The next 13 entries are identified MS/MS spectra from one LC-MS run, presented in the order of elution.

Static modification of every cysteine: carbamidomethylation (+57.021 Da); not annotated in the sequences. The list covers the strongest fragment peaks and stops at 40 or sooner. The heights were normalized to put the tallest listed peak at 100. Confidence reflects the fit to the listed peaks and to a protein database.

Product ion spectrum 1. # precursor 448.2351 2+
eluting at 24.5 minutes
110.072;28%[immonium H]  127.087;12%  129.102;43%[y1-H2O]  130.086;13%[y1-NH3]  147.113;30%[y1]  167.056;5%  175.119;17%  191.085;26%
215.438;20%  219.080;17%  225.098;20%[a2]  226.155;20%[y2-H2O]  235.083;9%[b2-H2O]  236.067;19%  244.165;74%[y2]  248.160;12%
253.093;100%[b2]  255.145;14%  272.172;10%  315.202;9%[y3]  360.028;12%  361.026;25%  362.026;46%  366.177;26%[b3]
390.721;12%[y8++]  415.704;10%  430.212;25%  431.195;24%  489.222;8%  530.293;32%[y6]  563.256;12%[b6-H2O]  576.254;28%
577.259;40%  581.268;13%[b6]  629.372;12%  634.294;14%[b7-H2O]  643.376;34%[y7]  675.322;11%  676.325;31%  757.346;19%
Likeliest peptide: DHLGGTAPK [very high, 99%]
PTMs: none
Bonds covered: 6 of 8
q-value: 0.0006
Residues the ladder does not order: G4-T6

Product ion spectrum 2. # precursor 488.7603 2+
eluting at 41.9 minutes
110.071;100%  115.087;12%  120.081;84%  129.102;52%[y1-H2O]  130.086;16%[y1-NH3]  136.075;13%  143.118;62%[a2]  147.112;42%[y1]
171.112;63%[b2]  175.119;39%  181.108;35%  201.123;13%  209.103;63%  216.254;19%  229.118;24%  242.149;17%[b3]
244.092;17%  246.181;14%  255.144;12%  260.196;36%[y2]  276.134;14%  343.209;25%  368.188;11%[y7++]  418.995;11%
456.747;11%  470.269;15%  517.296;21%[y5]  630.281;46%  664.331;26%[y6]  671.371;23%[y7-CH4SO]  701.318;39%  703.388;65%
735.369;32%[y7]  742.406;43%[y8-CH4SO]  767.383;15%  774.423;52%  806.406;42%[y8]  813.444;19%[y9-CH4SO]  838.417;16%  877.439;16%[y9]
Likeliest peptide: VAAAM(ox)ADALK [very high, 99%]
PTMs: oxidation on M5
Bonds covered: 7 of 9
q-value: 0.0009
Residues the ladder does not order: A6-A8

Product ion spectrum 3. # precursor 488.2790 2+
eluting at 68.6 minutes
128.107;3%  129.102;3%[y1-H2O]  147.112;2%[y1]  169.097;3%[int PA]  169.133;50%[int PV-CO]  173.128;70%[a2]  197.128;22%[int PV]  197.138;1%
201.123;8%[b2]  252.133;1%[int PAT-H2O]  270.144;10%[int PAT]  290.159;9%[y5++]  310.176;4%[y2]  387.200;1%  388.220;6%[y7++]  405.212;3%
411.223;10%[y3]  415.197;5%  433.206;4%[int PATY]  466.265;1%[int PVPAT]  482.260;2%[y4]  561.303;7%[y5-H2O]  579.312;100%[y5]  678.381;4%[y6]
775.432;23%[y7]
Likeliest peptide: SIPVPATYK [very high, 99%]
PTMs: none
Bonds covered: 7 of 8
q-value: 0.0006
Residues the ladder does not order: S1-I2

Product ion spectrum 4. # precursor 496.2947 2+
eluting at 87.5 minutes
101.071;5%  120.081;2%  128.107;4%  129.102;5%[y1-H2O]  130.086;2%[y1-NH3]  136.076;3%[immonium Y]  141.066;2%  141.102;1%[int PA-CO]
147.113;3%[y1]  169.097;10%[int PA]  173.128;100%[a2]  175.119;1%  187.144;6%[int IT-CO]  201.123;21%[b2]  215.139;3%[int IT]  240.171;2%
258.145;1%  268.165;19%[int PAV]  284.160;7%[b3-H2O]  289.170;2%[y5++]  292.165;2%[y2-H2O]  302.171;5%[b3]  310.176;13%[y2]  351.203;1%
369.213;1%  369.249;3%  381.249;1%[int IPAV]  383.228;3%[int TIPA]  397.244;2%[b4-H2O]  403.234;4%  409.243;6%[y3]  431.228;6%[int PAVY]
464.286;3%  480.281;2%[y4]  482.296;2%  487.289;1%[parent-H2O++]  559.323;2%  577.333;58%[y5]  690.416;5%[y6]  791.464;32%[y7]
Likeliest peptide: SITIPAVYK [very high, 99%]
PTMs: none
Bonds covered: 7 of 8
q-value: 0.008
Residues the ladder does not order: S1-I2

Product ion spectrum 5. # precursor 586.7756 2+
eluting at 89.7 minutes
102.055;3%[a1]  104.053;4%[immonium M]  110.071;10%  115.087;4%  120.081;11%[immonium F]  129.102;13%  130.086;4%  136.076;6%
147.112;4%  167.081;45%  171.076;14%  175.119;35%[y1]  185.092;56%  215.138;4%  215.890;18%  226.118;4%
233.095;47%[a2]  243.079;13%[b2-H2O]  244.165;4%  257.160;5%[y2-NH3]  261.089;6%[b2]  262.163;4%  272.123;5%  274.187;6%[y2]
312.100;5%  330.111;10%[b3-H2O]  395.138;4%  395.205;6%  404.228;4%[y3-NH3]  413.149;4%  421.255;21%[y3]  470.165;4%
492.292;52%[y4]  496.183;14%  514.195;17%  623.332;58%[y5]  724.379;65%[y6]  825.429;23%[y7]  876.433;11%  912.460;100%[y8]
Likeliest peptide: EMSTTMAFVR [very high, 99%]
PTMs: none
Bonds covered: 8 of 9
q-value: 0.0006
Residues the ladder does not order: E1-M2

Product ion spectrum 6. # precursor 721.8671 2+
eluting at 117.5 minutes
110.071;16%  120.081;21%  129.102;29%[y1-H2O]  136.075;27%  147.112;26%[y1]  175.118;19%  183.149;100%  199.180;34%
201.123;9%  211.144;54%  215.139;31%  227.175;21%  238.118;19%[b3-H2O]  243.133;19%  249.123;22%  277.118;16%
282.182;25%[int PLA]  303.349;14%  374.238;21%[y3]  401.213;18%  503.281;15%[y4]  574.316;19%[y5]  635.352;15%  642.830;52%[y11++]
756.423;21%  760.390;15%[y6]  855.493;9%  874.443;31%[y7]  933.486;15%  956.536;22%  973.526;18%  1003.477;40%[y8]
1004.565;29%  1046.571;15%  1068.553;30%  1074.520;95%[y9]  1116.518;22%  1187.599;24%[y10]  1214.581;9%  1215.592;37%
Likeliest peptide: ASPLAENWAENLK [very high, 99%]
PTMs: none
Bonds covered: 10 of 12
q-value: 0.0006
Residues the ladder does not order: A1-S2, N11-L12

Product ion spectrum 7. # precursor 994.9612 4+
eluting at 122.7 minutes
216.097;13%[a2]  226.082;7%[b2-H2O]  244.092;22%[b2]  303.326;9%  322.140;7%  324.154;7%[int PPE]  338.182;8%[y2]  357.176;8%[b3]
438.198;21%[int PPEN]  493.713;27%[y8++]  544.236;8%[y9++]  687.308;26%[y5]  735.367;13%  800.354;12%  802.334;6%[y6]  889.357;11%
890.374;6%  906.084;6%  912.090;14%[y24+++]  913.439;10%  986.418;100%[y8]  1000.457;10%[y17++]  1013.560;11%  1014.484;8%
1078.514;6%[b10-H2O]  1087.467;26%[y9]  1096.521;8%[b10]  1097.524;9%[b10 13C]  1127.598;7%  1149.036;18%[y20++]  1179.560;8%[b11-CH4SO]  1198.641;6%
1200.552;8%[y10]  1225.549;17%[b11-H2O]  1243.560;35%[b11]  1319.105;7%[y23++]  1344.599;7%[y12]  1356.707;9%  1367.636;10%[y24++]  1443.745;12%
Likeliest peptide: NELGIEHTTTM(ox)PPENPSLPKEDWGSLTPSDYGEYR [high, 90%]
PTMs: oxidation on M11
Bonds covered: 14 of 34
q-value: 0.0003
Residues the ladder does not order: N1-E2, G4-T10, P13-N15, P16-L18, P19-W23, G24-S25, P28-S29, Y31-E33, Y34-R35

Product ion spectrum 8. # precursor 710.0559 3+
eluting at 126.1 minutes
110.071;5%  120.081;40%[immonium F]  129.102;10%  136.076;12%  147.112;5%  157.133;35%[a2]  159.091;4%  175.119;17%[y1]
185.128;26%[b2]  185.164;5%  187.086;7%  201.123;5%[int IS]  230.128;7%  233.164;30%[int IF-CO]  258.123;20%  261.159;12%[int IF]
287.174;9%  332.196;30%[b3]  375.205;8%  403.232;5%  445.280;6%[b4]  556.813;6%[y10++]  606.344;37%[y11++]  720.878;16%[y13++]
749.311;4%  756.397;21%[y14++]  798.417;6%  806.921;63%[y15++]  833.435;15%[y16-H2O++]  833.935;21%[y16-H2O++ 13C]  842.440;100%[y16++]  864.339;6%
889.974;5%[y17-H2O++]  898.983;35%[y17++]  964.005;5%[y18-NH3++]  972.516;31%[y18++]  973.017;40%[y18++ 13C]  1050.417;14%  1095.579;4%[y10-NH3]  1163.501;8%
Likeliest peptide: AIFIATANDVGQISAPLRDR [high, 90%]
PTMs: none
Bonds covered: 9 of 19
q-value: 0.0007
Residues the ladder does not order: A1-I2, N8-D9, G11-D19
Probable second peptide in the scan: AWIWDDSGDPMK (2+), giving y1 147.112, b2 258.123, y3 375.205, y7 749.311, y8 864.339, y9 1050.417, y10 1163.501

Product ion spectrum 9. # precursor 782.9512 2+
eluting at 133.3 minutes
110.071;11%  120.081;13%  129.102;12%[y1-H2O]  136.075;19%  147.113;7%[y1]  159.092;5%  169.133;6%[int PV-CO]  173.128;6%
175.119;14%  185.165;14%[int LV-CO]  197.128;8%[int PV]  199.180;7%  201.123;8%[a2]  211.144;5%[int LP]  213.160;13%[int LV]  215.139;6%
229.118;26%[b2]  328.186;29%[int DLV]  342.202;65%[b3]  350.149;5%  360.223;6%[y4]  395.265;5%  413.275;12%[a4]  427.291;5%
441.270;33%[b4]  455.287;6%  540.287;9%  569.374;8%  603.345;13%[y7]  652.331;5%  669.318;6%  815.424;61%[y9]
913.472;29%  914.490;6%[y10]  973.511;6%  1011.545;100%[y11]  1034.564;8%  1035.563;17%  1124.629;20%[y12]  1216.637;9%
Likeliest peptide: IDLVLPVPDSGVAAAK [very high, 99%]
PTMs: none
Bonds covered: 9 of 15
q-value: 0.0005
Residues the ladder does not order: I1-D2, P8-D9, S10-V12

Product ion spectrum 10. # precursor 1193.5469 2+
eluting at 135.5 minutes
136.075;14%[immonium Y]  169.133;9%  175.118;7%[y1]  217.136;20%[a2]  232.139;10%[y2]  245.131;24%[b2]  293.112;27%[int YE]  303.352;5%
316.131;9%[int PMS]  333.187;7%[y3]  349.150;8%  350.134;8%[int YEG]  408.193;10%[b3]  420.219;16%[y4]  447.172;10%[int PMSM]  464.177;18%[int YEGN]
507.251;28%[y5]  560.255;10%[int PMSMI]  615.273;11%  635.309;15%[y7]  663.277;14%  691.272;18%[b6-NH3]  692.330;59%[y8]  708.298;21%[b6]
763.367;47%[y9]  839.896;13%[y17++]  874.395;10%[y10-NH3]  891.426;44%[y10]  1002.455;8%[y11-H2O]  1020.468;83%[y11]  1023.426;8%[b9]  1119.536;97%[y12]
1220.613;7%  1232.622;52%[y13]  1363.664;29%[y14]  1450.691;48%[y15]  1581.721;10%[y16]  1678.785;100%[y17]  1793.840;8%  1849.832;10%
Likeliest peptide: LMYEGNPMSMIVEQAGGASSTGR [very high, 99%]
PTMs: none
Bonds covered: 18 of 22
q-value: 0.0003
Residues the ladder does not order: L1-M2, E4-N6, G17-A18

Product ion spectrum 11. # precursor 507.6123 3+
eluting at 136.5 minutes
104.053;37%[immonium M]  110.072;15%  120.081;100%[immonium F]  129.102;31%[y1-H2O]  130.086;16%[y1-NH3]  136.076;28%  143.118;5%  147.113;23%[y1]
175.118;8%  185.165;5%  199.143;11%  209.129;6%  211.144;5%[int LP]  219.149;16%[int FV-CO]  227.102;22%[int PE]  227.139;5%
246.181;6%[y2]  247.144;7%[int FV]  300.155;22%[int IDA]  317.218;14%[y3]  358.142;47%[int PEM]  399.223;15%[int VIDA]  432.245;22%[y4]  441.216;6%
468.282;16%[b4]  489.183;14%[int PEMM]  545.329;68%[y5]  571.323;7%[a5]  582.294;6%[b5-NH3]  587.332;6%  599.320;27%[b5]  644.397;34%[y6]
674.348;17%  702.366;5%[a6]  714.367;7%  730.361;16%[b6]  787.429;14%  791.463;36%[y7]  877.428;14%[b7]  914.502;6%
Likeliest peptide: KLPEMMFVIDAVK [very high, 99%]
PTMs: none
Bonds covered: 9 of 12
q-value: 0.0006
Residues the ladder does not order: K1-E4

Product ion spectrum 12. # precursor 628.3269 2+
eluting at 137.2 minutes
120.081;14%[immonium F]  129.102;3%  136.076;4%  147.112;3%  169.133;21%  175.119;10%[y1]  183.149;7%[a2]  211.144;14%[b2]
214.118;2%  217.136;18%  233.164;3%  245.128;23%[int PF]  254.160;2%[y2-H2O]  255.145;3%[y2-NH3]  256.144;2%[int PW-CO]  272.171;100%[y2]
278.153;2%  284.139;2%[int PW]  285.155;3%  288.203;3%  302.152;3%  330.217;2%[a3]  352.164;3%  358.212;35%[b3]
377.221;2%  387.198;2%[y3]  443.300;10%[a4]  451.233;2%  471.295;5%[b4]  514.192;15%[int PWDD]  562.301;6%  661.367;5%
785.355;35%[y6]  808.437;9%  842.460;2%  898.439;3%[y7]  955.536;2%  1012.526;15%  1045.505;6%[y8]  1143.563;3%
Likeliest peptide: LPFIPWDDPR [very high, 99%]
PTMs: none
Bonds covered: 6 of 9
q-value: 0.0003
Residues the ladder does not order: L1-P2, P5-D7

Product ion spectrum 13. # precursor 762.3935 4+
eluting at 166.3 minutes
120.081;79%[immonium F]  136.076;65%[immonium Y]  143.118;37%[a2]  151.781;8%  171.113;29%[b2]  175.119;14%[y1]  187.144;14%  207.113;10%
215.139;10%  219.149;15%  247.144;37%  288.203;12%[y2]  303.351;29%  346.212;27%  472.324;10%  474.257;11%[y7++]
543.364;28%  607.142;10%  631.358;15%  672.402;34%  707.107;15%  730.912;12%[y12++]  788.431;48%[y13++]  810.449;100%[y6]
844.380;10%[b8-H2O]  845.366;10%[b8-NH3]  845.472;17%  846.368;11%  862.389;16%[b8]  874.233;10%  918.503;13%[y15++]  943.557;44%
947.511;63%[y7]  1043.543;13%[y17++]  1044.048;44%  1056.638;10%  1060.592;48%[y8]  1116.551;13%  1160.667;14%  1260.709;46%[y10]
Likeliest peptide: AVDEYGNLVYSFIDTVTVLHPYYVIR [high, 90%]
PTMs: none
Bonds covered: 12 of 25
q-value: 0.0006
Residues the ladder does not order: A1-V2, D3-L8, Y10-S11, F12-I13, T15-V16, T17-V18, P21-V24

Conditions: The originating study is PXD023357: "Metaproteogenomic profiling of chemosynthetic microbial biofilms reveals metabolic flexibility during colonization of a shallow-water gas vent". Conditions of this sample: organism: microbial mat metagenome (Epsilon- and Gammaproteobacteria); material: filamentous microbial biofilm; setting: shallow-water marine gas vent, about 3 m depth; extract: total protein, Laemmli buffer and urea, in-gel trypsin digest; method: label-free nanoLC-MS/MS, C18, Q Exactive HF, data-dependent acquisition. Digestion enzyme: trypsin.